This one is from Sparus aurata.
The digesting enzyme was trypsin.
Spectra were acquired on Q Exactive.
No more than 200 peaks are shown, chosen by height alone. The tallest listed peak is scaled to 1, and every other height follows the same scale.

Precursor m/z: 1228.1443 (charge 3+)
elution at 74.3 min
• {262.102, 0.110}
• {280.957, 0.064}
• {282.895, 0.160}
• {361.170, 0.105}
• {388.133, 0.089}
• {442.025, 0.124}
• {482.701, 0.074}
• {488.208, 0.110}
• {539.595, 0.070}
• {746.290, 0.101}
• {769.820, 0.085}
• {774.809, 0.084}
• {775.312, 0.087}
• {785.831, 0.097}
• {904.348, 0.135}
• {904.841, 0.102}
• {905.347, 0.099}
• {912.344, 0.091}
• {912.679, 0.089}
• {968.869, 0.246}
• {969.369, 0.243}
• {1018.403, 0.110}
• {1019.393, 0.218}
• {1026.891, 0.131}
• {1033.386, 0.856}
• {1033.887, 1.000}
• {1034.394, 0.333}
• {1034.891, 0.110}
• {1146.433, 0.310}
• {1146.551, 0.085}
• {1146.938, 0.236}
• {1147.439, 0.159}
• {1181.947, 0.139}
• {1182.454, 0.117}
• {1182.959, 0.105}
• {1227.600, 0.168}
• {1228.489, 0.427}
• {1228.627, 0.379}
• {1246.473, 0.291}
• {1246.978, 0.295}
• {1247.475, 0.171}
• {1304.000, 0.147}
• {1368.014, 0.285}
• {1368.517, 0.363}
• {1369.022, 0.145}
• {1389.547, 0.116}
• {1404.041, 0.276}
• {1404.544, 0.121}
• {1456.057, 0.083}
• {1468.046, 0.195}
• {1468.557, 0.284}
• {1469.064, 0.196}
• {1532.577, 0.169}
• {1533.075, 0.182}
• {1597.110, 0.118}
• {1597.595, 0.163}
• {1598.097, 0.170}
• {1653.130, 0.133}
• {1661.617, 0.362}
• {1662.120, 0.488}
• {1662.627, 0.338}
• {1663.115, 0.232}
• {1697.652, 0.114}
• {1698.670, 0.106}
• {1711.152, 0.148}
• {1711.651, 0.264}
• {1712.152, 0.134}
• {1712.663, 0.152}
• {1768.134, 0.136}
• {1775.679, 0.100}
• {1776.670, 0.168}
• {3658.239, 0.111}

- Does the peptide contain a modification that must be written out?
  None.

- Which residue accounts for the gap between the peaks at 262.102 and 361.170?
  The residue mass of valine (V) is 99.068, which matches the gap of 99.068.

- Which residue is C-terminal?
  Asparagine, written N.

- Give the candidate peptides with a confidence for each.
  SREDEEEEEEERMEEEPEAENEAEEEEVEN
Conf.: very strong, 98%
Other possibilities: none found

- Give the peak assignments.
  262.102 → y2
361.170 → y3
388.133 → internal-EEE
488.208 → b4
746.290 → b6
904.348 → b14 2+
968.869 → b15 2+
969.369 → b15 2+ M+1
1033.386 → b16 2+
1033.887 → b16 2+ M+1
1034.394 → b16 2+ M+2
1034.891 → b16 2+ M+3
1146.433 → b18 2+
1146.938 → b18 2+ M+1
1147.439 → b18 2+ M+2
1181.947 → b19 2+
1182.454 → b19 2+ M+1
1182.959 → b19 2+ M+2
1246.473 → b20 2+
1246.978 → b20 2+ M+1
1247.475 → b20 2+ M+2
1368.014 → b22 2+
1368.517 → b22 2+ M+1
1369.022 → b22 2+ M+2
1468.046 → b24 2+
1468.557 → b24 2+ M+1
1469.064 → b24 2+ M+2
1532.577 → b25 2+
1533.075 → b25 2+ M+1
1597.110 → b26 2+
1661.617 → b27 2+
1662.120 → b27 2+ M+1
1662.627 → b27 2+ M+2
1663.115 → b27 2+ M+3
1711.152 → b28 2+
1711.651 → b28 2+ M+1
1712.152 → b28 2+ M+2
1712.663 → b28 2+ M+3
1775.679 → b29 2+